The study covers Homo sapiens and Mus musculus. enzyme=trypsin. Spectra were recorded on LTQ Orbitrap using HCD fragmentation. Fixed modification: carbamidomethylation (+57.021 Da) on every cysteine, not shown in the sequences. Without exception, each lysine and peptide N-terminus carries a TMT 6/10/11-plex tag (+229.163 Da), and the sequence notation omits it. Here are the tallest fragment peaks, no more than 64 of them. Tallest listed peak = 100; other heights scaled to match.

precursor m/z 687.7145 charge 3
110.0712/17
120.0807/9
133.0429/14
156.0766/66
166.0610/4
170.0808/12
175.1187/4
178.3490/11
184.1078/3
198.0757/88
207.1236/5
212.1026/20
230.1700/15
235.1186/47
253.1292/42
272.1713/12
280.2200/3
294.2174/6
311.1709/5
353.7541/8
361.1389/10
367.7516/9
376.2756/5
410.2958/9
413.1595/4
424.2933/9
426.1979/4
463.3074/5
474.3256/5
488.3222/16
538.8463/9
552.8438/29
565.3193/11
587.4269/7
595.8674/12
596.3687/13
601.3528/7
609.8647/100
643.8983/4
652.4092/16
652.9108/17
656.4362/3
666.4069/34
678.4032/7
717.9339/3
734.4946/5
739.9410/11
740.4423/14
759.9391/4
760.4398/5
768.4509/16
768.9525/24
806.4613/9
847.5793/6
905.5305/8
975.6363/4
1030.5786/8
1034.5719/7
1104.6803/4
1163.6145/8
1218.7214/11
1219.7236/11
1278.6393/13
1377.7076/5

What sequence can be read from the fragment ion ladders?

The 3+ precursor ion, m/z 687.7145, has neutral mass 2060.122 Da.

The y-ion series, read from the C-terminus, with a start of 19.018 (water plus a proton):
y1 156.0766: +137.0588 = H
y2 253.1292: +97.0526 = P
y3 413.1595: +160.0303 = C(+57.02)
Between the last y ion and the whole peptide (MH+): 1647.97 = a gap (residues unknown)

Stepping through the b ions from the N-terminus, beginning from a proton (1.007):
b1 587.4269: +586.4196 = K(+229.16) with the terminal +229.16
b2 734.4946: +147.0677 = F
b3 847.5793: +113.0847 = L/I
b4 975.6363: +128.0570 = Q
b5 1104.6803: +129.0440 = E
b6 1218.7214: +114.0411 = N

The complement of y 413.1595 lies 430.26 from b 1218.7214: a gap (residues unknown)

These steps get as far as KFLQEN[430.26]CPH, leaving the gaps open. Read L as L or I.

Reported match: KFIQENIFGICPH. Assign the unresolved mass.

The gap of 430.26 is IFGI, calculated 430.258.
Peptide mass: 2060.128 Da (calculated).

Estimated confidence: near certain
Matched peaks: H immonium = 110.0712, F immonium = 120.0807, C(cam) immonium = 133.0429, y1 = 156.0766, intact tag = 230.1700, y2-H2O = 235.1186, y2 = 253.1292, b1 2+ = 294.2174, b2 2+ = 367.7516, y3 = 413.1595, b3 2+ = 424.2933, b4 2+ = 488.3222, b5 2+ = 552.8438, b1 = 587.4269, b6-NH3 2+ = 601.3528, b6 2+ = 609.8647, b7 2+ = 666.4069, b2 = 734.4946, b8 2+ = 739.9410, b8 2+ isotope = 740.4423, b9-NH3 2+ = 759.9391, b9-NH3 2+ isotope = 760.4398, b9 2+ = 768.4509, b9 2+ isotope = 768.9525, b3 = 847.5793, b4 = 975.6363, b5 = 1104.6803, b6 = 1218.7214, b6 isotope = 1219.7236